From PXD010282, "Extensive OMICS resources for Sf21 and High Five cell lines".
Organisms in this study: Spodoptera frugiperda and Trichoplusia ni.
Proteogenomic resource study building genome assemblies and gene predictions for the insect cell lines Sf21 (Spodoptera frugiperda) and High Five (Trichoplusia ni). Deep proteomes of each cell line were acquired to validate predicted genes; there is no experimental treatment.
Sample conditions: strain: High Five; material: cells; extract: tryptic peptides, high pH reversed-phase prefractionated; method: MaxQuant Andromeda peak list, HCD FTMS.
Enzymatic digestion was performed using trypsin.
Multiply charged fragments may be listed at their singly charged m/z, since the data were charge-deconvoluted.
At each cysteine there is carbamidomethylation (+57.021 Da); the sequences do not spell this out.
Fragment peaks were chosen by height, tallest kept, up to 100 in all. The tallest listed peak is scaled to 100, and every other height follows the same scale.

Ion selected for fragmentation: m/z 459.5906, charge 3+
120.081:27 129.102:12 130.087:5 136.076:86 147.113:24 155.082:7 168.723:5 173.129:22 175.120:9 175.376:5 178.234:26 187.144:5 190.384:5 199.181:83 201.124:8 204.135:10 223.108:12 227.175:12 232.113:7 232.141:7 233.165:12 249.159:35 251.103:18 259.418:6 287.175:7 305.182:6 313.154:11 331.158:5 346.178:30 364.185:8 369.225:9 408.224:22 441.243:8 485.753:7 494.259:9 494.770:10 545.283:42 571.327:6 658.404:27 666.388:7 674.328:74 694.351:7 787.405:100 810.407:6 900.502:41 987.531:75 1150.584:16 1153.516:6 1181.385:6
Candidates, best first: {"ILYSILEHNFK": "confident, 99%"}
Modifications: none
Molecular formula: C66H101N15O17
Mass error: -0.0 ppm
Explained intensity: 74%
Bond coverage: 8 of 10
Residues the ladder does not order: N9-F10
Ions assigned: 120.081 -> imm. F, 129.102 -> y1-H2O, 130.087 -> y1-NH3, 136.076 -> imm. Y, 147.113 -> y1, 173.129 -> int(SI-CO), 199.181 -> a2, 201.124 -> int(SI), 223.108 -> int(YS-CO), 227.175 -> b2, 251.103 -> int(YS), 346.178 -> int(LYS-H2O), 364.185 -> int(LYS), 408.224 -> y3, 485.753 -> y8-NH3 2+, 494.259 -> y8 2+, 545.283 -> y4, 674.328 -> y5, 787.405 -> y6, 900.502 -> y7, 987.531 -> y8, 1150.584 -> y9